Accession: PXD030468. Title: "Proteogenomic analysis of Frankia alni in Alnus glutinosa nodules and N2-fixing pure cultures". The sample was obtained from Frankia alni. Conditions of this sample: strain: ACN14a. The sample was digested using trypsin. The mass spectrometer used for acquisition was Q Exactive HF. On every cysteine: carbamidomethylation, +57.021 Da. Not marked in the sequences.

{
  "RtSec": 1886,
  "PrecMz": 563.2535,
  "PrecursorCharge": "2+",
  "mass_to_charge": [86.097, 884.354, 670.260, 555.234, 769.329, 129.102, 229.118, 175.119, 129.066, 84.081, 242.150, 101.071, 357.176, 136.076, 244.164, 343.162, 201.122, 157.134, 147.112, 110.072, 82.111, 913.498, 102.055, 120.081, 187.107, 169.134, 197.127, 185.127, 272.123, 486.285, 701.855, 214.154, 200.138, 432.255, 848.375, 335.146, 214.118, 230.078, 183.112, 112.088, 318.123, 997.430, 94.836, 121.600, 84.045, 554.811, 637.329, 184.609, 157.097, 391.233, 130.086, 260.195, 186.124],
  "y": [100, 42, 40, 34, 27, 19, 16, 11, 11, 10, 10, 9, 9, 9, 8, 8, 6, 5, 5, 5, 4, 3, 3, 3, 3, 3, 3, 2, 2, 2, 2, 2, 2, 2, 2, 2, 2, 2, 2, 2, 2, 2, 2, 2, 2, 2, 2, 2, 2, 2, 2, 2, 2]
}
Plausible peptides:
- GAIDVDGYCR 99%
Formula: C46H72N14O17S | Measured neutral mass: 1124.492 Da
Marked peaks: L/I immonium = 86.097, a2 = 101.071, R-NH3 immonium = 112.088, b2 = 129.066, Y immonium = 136.076, AI-CO internal = 157.134, y1 = 175.119, AI internal = 185.127, ID-CO internal = 201.122, a3 = 214.154, ID internal = 229.118, b3 = 242.150, VDG internal = 272.123, y2-NH3 = 318.123, y2 = 335.146, b4 = 357.176, y4 = 555.234, y5 = 670.260, y6 = 769.329, y7 = 884.354, y8 = 997.430